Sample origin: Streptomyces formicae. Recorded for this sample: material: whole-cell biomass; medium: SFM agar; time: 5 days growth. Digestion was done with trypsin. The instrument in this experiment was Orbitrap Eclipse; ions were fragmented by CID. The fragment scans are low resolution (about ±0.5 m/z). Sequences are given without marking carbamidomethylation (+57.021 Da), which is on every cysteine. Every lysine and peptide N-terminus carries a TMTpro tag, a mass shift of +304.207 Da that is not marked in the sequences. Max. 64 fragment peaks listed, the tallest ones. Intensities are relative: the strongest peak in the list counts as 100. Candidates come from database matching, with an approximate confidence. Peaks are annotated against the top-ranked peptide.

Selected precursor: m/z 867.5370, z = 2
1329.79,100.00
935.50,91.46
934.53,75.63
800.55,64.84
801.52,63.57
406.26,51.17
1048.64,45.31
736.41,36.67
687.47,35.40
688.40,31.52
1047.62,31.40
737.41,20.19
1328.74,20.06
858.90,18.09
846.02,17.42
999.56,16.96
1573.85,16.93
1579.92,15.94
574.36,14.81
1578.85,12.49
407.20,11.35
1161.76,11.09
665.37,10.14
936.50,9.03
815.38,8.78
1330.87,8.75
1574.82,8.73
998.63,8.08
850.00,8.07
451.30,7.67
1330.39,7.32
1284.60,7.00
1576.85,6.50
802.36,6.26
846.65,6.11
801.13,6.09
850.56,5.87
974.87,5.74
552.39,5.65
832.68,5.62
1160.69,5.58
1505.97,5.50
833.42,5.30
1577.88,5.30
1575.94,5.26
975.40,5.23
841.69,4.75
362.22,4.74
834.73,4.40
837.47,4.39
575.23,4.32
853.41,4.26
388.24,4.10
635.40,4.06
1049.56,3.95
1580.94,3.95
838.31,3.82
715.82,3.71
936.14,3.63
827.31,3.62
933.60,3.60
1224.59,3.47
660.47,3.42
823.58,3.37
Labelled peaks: {"b1": 406.26, "b1 13C": 407.20, "y1": 451.30, "y2": 552.39, "b3": 574.36, "b3 13C": 575.23, "y10++": 665.37, "b4": 687.47, "y4": 736.41, "y4 13C": 737.41, "b5": 800.55, "y5": 837.47, "y6": 934.53, "b7": 998.63, "y7": 1047.62, "y8": 1160.69, "y10": 1328.74}
Peptide matches: {"TPAILPTPSTK": 0.99}
Formula: C67[13C]14H138N14[15N]4O22; Calculated monoisotopic mass: 1733.0584 Da; Matched intensity: 39%; Protein's organism: Streptomyces formicae; Measured neutral mass: 1733.059 Da